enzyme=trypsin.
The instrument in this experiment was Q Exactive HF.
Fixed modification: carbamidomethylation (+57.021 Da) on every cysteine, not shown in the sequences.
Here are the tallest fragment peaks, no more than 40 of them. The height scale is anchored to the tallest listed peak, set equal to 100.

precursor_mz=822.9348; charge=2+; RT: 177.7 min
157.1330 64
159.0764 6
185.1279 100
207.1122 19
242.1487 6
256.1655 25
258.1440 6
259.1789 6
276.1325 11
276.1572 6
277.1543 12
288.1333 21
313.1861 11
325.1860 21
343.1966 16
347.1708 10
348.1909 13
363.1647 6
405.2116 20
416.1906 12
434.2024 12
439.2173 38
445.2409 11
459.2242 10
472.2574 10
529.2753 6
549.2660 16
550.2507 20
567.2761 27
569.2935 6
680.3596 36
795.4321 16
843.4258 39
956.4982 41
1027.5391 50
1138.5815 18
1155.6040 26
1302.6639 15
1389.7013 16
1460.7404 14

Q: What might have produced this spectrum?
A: ALASFQALYLQYEK [high, 99%]

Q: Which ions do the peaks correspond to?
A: 276.1572 y2 +EK, 439.2173 y3 +Y, 567.2761 y4 +Q, 680.3596 y5 +L, 843.4258 y6 +Y, 956.4982 y7 +L, 1027.5391 y8 +A, 1155.6040 y9 +Q, 1302.6639 y10 +F, 1389.7013 y11 +S, 1460.7404 y12 +A, 185.1279 b2 +AL, 256.1655 b3 +A, 343.1966 b4 +S, 258.1440 y2-H2O, 549.2660 y4-H2O, 550.2507 y4-NH3, 1138.5815 y9-NH3, 569.2935 y9-H2O^2, 325.1860 b4-H2O, 472.2574 b5-H2O, 157.1330 a2, 159.0764 int(AS), 242.1487 int(LQ), 276.1325 int(FQ), 277.1543 int(LY), 313.1861 int(QAL), 347.1708 int(FQA), 348.1909 int(ALY), 363.1647 int(SFQ), 405.2116 int(YLQ), 434.2024 int(ASFQ)